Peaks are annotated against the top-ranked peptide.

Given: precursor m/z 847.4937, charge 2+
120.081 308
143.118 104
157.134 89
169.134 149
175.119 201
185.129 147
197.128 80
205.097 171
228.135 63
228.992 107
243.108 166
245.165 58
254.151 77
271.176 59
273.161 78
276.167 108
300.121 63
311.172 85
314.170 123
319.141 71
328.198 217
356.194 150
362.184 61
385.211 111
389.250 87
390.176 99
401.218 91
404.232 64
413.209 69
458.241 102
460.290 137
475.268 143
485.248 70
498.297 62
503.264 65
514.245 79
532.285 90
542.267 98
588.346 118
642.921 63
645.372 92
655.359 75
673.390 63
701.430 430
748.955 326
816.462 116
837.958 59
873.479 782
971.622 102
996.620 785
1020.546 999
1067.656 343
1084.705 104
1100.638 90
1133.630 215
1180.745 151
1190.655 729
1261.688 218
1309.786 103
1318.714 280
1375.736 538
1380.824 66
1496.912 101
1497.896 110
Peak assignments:
175.12 y1
996.62 y9
1067.66 y10
1180.75 y11
1309.79 y12
1380.82 y13
185.13 b2
314.17 b3
385.21 b4
514.25 b5
157.13 a2
Leading candidate: ALEAELAPILVLATNR, probability 99%
Theoretical neutral mass: 1692.9774 Da; Error: -2.7 ppm; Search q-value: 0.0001
Apparently also in the isolation window: FGIGGAGLFGDLQALTR, charge 2, m/z 846.96; its peaks: b2 205.10, y2 276.17, y3 389.25, y4 460.29, b6 503.26, y5 588.35, y6 701.43, y7 816.46, y8 873.48, y9 1020.55, y10 1133.63, y11 1190.66, y12 1261.69, y13 1318.71, y14 1375.74

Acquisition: Recorded for this sample: organism: Metallosphaera javensis; material: whole cells; treatment: none (host monoculture). The proteins had been digested by trypsin. The fragmentation method was HCD, and the measurements were made on Orbitrap Exploris 480.